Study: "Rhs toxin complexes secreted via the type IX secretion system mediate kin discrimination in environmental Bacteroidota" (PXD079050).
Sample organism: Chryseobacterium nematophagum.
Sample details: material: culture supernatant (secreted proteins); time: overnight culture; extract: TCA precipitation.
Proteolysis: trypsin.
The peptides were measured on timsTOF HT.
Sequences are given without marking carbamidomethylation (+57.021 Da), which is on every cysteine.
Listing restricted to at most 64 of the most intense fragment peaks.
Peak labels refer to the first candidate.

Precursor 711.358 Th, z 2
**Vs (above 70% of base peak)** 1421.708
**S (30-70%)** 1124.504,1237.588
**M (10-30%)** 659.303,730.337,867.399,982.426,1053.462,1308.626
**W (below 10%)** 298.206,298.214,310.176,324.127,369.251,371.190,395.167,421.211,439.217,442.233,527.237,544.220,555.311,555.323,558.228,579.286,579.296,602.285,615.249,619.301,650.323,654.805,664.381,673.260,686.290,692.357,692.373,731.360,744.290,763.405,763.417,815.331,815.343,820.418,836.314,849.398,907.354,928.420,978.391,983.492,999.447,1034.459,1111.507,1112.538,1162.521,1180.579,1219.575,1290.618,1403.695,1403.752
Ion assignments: 310.176 [y2 +YK] | 439.217 [y3 +E] | 602.285 [y4 +Y] | 659.303 [y5 +G] | 730.337 [y6 +A] | 867.399 [y7 +H] | 982.426 [y8 +D] | 1053.462 [y9 +A] | 527.237 [y9++] | 1124.504 [y10 +A] | 1237.588 [y11 +I] | 619.301 [y11++] | 1308.626 [y12 +A] | 654.805 [y12++] | 298.214 [b3 +IAI] | 369.251 [b4 +A] | 555.311 [b6 +AD] | 692.373 [b7 +H] | 763.405 [b8 +A] | 820.418 [b9 +G] | 983.492 [b10 +Y] | 1112.538 [b11 +E] | 421.211 [y3-H2O] | 849.398 [y7-H2O] | 1219.575 [y11-H2O] | 1290.618 [y12-H2O] | 664.381 [a7] | 1421.708 [p] | 371.190 [internal IAAD] | 395.167 [internal AADH]
Peptide candidates: {"IAIAADHAGYEYK": "very strong, 99%"}
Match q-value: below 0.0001 | Residues whose order the peaks leave open: Y12-K13